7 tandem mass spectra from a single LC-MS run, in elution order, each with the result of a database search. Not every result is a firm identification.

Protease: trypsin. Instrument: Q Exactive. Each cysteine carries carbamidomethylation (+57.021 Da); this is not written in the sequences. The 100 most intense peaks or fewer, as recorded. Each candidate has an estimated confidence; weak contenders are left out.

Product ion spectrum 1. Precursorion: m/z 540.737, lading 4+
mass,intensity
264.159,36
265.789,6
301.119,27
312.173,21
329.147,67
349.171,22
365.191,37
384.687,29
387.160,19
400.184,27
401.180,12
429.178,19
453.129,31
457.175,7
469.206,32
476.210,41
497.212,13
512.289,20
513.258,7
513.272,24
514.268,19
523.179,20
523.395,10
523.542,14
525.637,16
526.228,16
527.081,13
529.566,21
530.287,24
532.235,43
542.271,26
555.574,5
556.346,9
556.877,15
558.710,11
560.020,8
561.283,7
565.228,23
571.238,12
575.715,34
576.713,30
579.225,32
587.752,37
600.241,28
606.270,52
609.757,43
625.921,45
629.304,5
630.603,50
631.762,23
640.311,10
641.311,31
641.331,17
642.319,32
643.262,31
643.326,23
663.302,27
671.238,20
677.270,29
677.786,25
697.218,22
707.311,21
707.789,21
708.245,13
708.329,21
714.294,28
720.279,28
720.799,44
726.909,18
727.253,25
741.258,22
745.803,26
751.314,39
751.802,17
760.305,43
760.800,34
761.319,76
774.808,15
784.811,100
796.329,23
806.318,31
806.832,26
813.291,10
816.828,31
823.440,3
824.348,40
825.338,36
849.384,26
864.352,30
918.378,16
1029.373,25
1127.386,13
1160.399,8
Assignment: VDNALQSGNSQESVTEQDSK plus an aluminium ion in place of three protons (+23.958 Da), site not determined (prob. 0.40)
Labelled peaks: b3 at 329.147; y3 at 349.171; b4 at 400.184; b5 at 513.272; y10-NH3²⁺ at 579.225; y10²⁺ at 587.752; y5 at 606.270; b6 at 641.331; y6 at 707.311; y13-H2O²⁺ at 707.789; y14-H2O²⁺ at 751.314; y14-NH3²⁺ at 751.802; y14²⁺ at 760.305; y14²⁺ 13C at 760.800; y15²⁺ at 824.348

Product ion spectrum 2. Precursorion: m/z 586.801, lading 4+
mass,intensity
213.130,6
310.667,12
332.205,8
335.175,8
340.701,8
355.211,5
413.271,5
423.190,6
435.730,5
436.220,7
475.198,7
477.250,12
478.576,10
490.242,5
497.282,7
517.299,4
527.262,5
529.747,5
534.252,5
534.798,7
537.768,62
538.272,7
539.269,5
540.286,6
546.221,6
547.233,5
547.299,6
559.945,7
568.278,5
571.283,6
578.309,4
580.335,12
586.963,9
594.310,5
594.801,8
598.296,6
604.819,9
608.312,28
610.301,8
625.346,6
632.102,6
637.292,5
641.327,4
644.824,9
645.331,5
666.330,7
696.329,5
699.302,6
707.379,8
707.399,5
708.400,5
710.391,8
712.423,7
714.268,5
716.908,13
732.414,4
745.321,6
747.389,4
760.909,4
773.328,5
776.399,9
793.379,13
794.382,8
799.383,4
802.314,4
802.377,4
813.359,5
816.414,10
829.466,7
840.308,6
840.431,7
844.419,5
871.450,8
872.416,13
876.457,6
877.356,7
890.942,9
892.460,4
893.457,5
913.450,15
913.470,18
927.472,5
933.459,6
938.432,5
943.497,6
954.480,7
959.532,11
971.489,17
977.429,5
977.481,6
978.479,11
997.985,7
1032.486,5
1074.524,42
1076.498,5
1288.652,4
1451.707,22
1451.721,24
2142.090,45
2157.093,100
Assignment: GQPREPQVYTLPPSREEMTK with an M+1 precursor (prob. 0.80)
Labelled peaks: y4-H2O at 490.242; y9²⁺ at 537.768; y9²⁺ 13C at 538.272; a5 at 540.286; b5 at 568.278; y10²⁺ at 594.310; y5 at 637.292; y11²⁺ at 644.824; y11²⁺ 13C at 645.331; y6 at 793.379; y6 13C at 794.382; b8 at 892.460; b8 13C at 893.457; y8 at 977.481; y8 13C at 978.479; y9 at 1074.524; y11 at 1288.652; y12 at 1451.721

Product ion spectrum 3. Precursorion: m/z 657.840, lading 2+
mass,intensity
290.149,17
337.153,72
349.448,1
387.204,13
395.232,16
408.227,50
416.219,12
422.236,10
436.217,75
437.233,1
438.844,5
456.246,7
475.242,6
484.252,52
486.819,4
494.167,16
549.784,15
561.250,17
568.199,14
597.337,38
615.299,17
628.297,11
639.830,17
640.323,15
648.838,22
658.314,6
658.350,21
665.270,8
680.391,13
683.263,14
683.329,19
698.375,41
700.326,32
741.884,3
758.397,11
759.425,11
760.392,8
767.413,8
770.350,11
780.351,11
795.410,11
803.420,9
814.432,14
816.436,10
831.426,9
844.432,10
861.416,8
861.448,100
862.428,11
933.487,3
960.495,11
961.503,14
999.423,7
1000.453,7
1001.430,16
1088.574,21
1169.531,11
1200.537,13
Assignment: EPQVYTLPPS[Formyl]R (prob. 0.85)
Labelled peaks: y2 at 290.149; b3-H2O at 337.153; b4-H2O at 436.217; y4 at 484.252; y5 at 597.337; precursor-H2O²⁺ at 648.838; b6-H2O at 700.326; b7 at 831.426; y7 at 861.448; y9 at 1088.574

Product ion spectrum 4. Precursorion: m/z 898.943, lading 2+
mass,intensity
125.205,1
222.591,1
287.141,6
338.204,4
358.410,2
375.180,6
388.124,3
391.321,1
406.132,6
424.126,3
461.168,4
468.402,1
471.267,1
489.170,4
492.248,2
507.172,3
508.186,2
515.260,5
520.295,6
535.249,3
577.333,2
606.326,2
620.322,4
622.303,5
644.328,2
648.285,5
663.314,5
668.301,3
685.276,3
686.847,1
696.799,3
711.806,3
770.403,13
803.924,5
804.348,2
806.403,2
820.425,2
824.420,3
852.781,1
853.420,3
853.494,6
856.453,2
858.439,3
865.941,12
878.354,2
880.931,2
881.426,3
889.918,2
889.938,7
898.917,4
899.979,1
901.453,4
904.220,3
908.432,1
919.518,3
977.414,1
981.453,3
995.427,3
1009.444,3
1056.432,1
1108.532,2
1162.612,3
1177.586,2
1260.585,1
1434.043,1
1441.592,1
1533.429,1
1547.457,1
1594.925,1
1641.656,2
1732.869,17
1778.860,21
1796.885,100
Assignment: EEM[Oxidation]TKNQ[Deamidated]VSLTCLVK (prob. 0.20); else EEM[Oxidation]TKN[Deamidated]QVSLTCLVK (prob. 0.20)
Labelled peaks for the leading candidate: b3-H2O at 388.124; b3 at 406.132; b4-H2O at 489.170; b4 at 507.172; b7 at 878.354; precursor-H2O²⁺ at 889.938; y8 at 919.518; b8 at 977.414; y10 at 1162.612; b11-H2O at 1260.585

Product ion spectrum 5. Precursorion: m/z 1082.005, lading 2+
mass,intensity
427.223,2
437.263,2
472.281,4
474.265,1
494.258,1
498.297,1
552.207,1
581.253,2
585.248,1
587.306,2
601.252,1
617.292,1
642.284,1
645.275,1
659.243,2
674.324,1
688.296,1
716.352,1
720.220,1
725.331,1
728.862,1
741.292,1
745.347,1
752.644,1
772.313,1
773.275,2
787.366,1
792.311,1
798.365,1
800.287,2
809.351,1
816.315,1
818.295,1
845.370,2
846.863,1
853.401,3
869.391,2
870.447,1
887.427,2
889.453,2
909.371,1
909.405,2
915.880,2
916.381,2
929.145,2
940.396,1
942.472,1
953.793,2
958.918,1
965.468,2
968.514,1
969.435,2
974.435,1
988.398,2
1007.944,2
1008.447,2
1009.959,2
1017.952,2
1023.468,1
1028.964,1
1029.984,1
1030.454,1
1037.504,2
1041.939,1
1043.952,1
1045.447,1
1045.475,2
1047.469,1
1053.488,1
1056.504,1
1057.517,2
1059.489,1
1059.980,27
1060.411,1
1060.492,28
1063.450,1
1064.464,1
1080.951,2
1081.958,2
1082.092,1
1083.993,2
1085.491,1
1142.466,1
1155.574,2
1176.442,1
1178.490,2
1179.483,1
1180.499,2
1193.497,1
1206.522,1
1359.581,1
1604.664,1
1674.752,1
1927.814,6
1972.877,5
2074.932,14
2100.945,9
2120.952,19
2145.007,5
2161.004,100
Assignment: TPEVTCVVVDVSHEDPEVK and an aluminium ion in place of three protons (+23.958 Da), position not fixed by the fragments (prob. 0.40)
Labelled peaks: b4 at 427.223; y4 at 472.281; y5 at 587.306; b6 at 688.296; y6 at 716.352; b7 at 787.366; y14-H2O²⁺ at 809.351; y7 at 853.401; y16-H2O²⁺ at 909.405; y17-NH3²⁺ at 974.435; y10 at 1178.490; y10 13C at 1179.483; y12-NH3 at 1359.581

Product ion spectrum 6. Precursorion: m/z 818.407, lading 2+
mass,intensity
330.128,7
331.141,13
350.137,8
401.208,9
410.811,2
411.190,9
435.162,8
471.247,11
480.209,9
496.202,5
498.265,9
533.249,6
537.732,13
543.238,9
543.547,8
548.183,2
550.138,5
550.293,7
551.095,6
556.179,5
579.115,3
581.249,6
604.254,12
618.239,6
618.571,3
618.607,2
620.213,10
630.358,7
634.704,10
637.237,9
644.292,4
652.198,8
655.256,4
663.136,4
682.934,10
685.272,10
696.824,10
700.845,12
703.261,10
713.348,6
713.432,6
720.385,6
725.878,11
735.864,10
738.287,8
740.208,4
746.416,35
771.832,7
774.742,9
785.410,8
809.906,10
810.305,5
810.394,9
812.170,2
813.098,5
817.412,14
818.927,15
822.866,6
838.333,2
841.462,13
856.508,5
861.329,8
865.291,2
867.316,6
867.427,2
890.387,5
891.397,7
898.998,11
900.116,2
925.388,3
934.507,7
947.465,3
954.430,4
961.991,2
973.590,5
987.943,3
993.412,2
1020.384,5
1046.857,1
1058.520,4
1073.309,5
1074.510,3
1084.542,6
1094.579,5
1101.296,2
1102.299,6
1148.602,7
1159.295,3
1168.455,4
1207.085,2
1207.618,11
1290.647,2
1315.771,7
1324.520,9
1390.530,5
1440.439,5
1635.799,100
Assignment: VN[Deamidated]DVNEFAPVFVER (prob. 0.65)
Labelled peaks: b3 at 330.128; b4-H2O at 411.190; b5 at 543.238; y4 at 550.293; b6-NH3 at 655.256; y6 at 746.416; b8 at 890.387; precursor at 1635.799

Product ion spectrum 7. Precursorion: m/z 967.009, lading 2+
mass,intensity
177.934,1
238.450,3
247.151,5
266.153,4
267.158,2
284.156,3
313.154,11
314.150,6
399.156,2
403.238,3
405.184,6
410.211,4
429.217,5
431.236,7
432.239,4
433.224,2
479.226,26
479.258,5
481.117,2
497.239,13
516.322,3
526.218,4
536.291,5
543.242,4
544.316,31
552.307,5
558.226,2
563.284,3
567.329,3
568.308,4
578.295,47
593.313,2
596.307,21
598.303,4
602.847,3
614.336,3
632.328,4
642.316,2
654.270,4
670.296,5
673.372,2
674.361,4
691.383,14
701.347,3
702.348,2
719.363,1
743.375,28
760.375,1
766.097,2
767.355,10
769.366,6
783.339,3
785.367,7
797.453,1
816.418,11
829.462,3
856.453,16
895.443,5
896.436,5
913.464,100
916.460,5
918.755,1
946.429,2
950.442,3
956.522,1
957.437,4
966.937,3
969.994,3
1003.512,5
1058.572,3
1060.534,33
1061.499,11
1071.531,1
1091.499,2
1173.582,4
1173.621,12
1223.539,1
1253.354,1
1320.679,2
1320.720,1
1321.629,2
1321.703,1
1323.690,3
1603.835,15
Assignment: no peptide assigned